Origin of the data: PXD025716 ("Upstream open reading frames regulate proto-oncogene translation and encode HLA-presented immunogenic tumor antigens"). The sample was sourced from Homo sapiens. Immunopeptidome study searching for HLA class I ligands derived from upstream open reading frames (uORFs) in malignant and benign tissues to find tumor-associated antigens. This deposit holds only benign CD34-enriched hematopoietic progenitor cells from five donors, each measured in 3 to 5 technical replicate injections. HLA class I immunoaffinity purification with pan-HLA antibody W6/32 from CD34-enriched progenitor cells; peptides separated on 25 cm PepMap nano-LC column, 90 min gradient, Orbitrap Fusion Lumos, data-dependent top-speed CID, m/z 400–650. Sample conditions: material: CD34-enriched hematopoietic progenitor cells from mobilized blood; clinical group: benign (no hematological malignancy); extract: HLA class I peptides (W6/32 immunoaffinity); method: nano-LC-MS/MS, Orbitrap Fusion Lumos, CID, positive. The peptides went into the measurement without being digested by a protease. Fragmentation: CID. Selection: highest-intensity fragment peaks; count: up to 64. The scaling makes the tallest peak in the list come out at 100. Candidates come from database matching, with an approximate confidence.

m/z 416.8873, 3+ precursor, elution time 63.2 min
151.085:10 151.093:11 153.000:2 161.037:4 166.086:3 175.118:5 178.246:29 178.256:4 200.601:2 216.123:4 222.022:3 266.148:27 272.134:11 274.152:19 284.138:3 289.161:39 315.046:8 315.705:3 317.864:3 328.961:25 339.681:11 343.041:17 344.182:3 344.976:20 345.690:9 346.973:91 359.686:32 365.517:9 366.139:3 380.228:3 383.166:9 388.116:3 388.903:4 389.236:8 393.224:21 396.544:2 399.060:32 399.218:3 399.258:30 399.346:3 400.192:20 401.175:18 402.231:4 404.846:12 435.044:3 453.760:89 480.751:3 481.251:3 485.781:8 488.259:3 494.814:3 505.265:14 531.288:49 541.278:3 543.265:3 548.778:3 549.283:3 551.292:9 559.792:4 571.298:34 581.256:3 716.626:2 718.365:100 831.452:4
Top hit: RLWDFIENR
Confidence: confident
Formula: C57H85N17O15 | Calculated mass: 1247.6411 Da | Precursor error: -0.8 ppm | Explained intensity: 39% | Cleavages seen: 5 of 8 | From protein: E3 ubiquitin-protein ligase makorin-2 (MKRN2, Q9H000) | Location: 377-385 | Precursor neutral mass: 1247.640 Da | Residues whose order the peaks leave open: R1-D4
Ion assignments: 175.12 is y1; 200.60 is y3-H2O^2; 266.15 is y4^2; 272.13 is y2-NH3; 289.16 is y2; 339.68 is y5^2; 359.69 is b5^2; 400.19 is y3-H2O; 401.18 is y3-NH3; 480.75 is b7^2; 481.25 is b7^2 isotope; 531.29 is y4; 571.30 is b4; 718.37 is b5; 831.45 is b6